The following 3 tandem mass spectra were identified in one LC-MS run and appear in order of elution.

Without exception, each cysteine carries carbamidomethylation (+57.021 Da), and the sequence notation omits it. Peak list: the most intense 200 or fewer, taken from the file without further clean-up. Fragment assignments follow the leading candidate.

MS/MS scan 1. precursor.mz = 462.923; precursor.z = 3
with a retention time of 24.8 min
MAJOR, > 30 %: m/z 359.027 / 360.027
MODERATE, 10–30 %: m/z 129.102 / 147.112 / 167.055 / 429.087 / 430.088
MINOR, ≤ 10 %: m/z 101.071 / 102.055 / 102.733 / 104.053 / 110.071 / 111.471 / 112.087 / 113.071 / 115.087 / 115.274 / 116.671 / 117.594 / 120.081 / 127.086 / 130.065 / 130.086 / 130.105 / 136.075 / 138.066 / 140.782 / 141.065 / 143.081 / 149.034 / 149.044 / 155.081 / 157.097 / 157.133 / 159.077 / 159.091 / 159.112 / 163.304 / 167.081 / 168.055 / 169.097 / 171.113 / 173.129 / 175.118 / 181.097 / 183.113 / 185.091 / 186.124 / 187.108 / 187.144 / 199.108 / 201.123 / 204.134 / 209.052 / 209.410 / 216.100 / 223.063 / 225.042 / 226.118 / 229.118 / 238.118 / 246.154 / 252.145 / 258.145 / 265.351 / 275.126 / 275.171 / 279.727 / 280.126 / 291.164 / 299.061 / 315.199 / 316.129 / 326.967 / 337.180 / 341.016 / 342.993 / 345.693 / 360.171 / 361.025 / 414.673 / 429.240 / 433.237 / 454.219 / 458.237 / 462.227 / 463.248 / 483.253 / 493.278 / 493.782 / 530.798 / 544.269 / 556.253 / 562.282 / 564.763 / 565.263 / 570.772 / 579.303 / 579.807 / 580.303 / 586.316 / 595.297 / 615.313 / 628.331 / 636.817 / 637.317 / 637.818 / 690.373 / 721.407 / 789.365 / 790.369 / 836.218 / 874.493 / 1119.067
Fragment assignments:
- 147.112: y1
- 204.134: y2
- 291.164: y3
- 433.237: y5
- 562.282: y6
- 690.373: y7
- 345.693: y7^2
- 874.493: y9
- 530.798: y11^2
- 199.108: b2
- 129.102: y1-H2O
- 130.086: y1-NH3
- 186.124: y2-H2O
- 187.108: y2-NH3
- 544.269: y6-H2O
- 337.180: y7-NH3^2
- 429.240: y9-NH3^2
- 586.316: y12-NH3^2
- 181.097: b2-H2O
- 171.113: a2
- 101.071: imm. Q
- 102.055: imm. E
- 130.105: y1-H2O isotope
Sequence: TPQSVAIKEAASGK, probability 0.90
Elemental formula: C59H103N17O21 | Theoretical neutral mass: 1385.7514 Da | Cleavages seen: 9 of 13 | Species: Nitrospira moscoviensis | Neutral mass: 1385.747 Da

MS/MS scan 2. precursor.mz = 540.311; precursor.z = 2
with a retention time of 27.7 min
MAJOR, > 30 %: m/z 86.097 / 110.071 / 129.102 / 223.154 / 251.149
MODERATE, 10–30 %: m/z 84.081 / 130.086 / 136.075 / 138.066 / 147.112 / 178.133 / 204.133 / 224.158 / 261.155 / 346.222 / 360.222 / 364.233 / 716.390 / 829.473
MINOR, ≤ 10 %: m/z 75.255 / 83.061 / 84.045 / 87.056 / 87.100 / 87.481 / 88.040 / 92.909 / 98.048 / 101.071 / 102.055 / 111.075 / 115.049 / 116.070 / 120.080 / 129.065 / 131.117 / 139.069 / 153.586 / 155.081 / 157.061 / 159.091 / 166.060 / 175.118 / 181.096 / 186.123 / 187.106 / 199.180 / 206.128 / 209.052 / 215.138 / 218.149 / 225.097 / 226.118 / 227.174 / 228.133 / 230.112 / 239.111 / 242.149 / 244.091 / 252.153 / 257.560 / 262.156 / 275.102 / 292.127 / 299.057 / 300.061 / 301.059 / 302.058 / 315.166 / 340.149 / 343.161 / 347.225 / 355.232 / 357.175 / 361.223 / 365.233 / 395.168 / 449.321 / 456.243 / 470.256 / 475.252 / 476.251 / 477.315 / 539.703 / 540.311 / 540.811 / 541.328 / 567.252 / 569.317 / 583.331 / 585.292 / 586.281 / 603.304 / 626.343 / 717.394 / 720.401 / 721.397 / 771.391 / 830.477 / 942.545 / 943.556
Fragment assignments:
- 147.112: y1
- 204.133: y2
- 261.155: y3
- 360.222: y4
- 475.252: y5
- 603.304: y6
- 716.390: y7
- 829.473: y8
- 251.149: b2
- 364.233: b3
- 477.315: b4
- 720.401: b6
- 129.102: y1-H2O
- 130.086: y1-NH3
- 186.123: y2-H2O
- 187.106: y2-NH3
- 585.292: y6-H2O
- 586.281: y6-NH3
- 346.222: b3-H2O
- 223.154: a2
- 449.321: a4
- 540.311: precursor^2
- 87.056: internal GG-CO
- 115.049: internal GG
- 199.180: internal II-CO
- 227.174: internal II
- 242.149: internal LQ
- 244.091: internal QD
- 343.161: internal QDV
- 355.232: internal ILQ
- 357.175: internal LQD
- 456.243: internal LQDV
- 470.256: internal ILQD
- 84.045: imm. Q-NH3
- 84.081: imm. K-NH3
- 86.097: imm. L/I
- 88.040: imm. D
- 101.071: imm. Q
- 110.071: imm. H
- 87.100: imm. L/I isotope
- 111.075: imm. H isotope
- 224.158: a2 isotope
- 252.153: b2 isotope
- 262.156: y3 isotope
- 347.225: b3-H2O isotope
- 361.223: y4 isotope
- 365.233: b3 isotope
- 476.251: y5 isotope
- 540.811: precursor^2 isotope
- 717.394: y7 isotope
- 830.477: y8 isotope
Sequence: HIILQDVGGK, probability 0.99
Elemental formula: C48H82N14O14 | Theoretical neutral mass: 1078.6135 Da | Cleavages seen: 8 of 9 | Species: Nitrospira moscoviensis | Neutral mass: 1078.607 Da

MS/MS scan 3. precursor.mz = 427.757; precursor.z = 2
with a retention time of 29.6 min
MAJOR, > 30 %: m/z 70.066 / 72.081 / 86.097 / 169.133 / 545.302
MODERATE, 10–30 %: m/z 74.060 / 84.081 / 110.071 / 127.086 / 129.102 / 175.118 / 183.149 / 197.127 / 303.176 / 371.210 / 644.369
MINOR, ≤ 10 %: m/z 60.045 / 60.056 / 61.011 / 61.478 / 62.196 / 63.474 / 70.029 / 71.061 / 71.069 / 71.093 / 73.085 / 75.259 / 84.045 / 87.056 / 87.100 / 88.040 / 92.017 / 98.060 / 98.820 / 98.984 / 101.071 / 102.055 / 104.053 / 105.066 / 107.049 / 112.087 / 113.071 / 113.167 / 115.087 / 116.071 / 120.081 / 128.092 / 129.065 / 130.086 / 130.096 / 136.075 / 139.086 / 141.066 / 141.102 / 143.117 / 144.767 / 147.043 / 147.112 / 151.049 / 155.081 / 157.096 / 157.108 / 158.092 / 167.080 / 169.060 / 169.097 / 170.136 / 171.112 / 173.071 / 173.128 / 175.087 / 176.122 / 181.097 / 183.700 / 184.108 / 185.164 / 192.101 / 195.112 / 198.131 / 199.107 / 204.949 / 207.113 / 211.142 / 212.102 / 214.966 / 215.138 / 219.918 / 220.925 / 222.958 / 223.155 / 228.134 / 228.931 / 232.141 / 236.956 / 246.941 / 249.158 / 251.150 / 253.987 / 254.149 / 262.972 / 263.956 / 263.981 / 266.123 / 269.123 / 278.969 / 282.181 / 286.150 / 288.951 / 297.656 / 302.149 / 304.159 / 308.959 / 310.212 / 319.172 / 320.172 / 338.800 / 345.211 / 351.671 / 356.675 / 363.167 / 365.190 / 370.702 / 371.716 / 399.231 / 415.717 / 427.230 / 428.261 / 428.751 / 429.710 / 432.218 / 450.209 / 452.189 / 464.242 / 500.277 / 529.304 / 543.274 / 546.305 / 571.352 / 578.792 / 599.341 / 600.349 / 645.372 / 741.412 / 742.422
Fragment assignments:
- 175.118: y1
- 303.176: y2
- 432.218: y3
- 545.302: y4
- 644.369: y5
- 371.210: y6^2
- 211.142: b2
- 310.212: b3
- 157.108: y1-H2O
- 158.092: y1-NH3
- 286.150: y2-NH3
- 183.149: a2
- 169.133: internal PV-CO
- 197.127: internal PV
- 70.066: imm. P
- 72.081: imm. V
- 84.045: imm. E-H2O
- 86.097: imm. L/I
- 101.071: imm. Q
- 102.055: imm. E
- 112.087: imm. R-NH3
- 71.069: imm. P isotope
- 73.085: imm. V isotope
- 87.100: imm. L/I isotope
- 170.136: internal PV-CO isotope
- 176.122: y1 isotope
- 198.131: internal PV isotope
- 546.305: y4 isotope
- 645.372: y5 isotope
Sequence: LPVLEQR, probability 0.99
Elemental formula: C38H67N11O11 | Theoretical neutral mass: 853.5022 Da | Cleavages seen: 6 of 6 | Species: Nitrospira moscoviensis | Neutral mass: 853.499 Da

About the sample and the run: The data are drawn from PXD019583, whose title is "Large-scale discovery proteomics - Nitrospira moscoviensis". organism=Nitrospira moscoviensis. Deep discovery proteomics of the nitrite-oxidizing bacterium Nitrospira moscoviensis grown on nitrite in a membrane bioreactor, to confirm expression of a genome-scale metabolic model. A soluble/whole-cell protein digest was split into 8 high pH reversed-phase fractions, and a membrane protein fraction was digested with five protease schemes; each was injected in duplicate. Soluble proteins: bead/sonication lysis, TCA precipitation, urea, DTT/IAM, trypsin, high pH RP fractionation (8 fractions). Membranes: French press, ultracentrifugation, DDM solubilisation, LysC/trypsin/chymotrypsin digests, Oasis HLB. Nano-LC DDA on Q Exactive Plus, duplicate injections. Conditions of this sample: run type: fraction series; strain: M-1; genome: NZ_CP011801.1; material: cells; medium: NOB mineral salts medium with nitrite; setting: membrane bioreactor, steady state; extract: soluble protein fraction, high pH reversed-phase fractionated; fraction: high pH fraction 3. The proteins had been digested by trypsin.